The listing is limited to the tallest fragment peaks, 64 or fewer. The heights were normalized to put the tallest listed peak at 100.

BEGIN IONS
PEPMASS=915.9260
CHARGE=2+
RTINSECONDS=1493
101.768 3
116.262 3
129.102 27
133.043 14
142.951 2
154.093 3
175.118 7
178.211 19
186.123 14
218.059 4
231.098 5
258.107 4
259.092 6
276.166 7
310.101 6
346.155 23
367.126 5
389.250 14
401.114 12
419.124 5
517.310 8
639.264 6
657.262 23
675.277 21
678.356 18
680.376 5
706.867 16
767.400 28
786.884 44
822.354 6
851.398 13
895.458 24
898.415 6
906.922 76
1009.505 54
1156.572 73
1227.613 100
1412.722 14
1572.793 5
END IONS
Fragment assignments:
133.04: Imm-C(cam)
175.12: y1
186.12: int. GK
218.06: int. C(cam)G
231.10: a2
259.09: b2
276.17: y2
346.16: int. C(cam)GK
389.25: y3
401.11: b3-H2O
419.12: b3
517.31: y4
657.26: b6-H2O
675.28: b6
678.36: y11 2+
680.38: y5
706.87: y12 2+
767.40: y6
786.88: y13 2+
822.35: b7
851.40: y14 2+
895.46: y7
906.92: parent-H2O 2+
1009.51: y8
1156.57: y9
1227.61: y10
1412.72: y12
Call: EEC(cam)GKAFNQSYQLTR - near certain, 99%
Mods: carbamidomethylation on C3
Calculated monoisotopic mass: 1829.8366 Da
Precursor mass error: +0.4 ppm
Share of listed intensity explained: 88%
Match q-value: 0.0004
Peptide ends: one end was not made by the enzyme

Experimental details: Conditions of this sample: run type: standard; material: synthetic tryptic peptide pool. Spectra were recorded on Orbitrap Fusion ETD using HCD fragmentation. The sample consists of synthetic peptides.